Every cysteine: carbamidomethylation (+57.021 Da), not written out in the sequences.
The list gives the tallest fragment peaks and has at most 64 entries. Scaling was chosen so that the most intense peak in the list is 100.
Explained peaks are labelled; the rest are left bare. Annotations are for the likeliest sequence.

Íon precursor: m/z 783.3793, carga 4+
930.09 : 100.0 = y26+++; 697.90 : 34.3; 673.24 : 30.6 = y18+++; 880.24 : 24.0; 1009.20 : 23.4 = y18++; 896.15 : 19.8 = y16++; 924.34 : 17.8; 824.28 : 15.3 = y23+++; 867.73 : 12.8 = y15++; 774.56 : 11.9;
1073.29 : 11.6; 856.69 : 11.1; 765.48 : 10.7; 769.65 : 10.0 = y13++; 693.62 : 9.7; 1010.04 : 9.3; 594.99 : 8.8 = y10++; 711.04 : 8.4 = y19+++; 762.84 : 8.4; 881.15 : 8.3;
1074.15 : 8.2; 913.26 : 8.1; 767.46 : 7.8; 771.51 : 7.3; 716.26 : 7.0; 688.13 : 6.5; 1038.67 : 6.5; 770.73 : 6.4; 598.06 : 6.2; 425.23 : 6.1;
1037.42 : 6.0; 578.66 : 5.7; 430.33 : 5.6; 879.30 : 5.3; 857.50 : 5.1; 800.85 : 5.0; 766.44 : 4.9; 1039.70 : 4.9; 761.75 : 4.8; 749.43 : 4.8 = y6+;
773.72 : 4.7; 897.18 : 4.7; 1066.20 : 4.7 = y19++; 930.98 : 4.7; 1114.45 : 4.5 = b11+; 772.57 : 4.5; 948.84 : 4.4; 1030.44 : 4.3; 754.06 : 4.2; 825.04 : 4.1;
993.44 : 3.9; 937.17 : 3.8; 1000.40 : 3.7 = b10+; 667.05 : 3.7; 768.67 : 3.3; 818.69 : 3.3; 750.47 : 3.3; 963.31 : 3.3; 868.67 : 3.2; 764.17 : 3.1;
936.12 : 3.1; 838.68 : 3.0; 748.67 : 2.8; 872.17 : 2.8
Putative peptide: EDVPGYNGPANPEGPVYSVPVKDNPPHER
Posterior probability: 0.99
Chemical formula: C138H204N38O46 | Error: +2.8 ppm | Matched intensity: 41% | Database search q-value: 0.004 | Neutral mass: 3129.488 Da

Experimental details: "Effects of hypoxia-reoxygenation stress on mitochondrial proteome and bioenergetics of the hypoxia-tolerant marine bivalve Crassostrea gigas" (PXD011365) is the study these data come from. The sample material stems from Magallana gigas. Conditions of this sample: material: gill mitochondria; extract: phosphoprotein-enriched mitochondrial proteins. Proteolytic enzyme: trypsin. Expect fragment mass errors of up to 0.5 m/z.